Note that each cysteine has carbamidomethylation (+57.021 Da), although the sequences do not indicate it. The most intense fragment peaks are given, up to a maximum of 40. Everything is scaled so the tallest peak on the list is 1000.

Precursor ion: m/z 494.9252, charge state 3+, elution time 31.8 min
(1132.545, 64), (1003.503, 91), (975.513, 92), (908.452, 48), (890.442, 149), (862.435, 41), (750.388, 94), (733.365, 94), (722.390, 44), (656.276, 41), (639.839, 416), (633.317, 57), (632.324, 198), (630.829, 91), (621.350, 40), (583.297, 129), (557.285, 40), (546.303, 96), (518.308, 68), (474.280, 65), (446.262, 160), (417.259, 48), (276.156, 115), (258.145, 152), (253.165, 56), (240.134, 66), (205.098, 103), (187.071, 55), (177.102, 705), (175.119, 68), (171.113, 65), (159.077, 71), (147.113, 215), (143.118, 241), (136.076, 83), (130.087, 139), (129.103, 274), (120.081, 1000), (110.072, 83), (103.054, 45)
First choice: GFIRFETGEGIEK
Chance of being right: 99%
Chemical formula: C67H103N17O21; Calculated mass: 1481.7514 Da; Intensity explained: 84%; Bond coverage: 10 of 12; Source protein: Elongation factor Ts (tsf, B0MDL8); Location: 283-295; Organism: Anaerostipes caccae; Order taken from the database: G1-F2, G10-I11
What each peak is:
- y1, 147.113
- y2, 276.156
- y4, 446.262
- y6, 632.324
- y7, 733.365
- y10^2+, 583.297
- y11^2+, 639.839
- b2, 205.098
- b4, 474.280
- b5, 621.350
- b6, 750.388
- b8, 908.452
- y1-H2O, 129.103
- y1-NH3, 130.087
- y2-H2O, 258.145
- y5-H2O, 557.285
- y11-H2O^2+, 630.829
- b8-H2O, 890.442
- a2, 177.102
- int(GI-CO), 143.118
- int(TG), 159.077
- int(GI), 171.113
- int(GE), 187.071
- int(FIR), 417.259
- int(IRFE), 546.303
- Imm-F, 120.081

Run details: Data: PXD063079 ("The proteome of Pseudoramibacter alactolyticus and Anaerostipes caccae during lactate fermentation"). Organisms in this study: Anaerostipes caccae and Pseudoramibacter alactolyticus. Experimental condition: material: cells; time: mid-exponential phase. Proteins were digested with trypsin. Fragmentation: HCD; instrument: Q Exactive.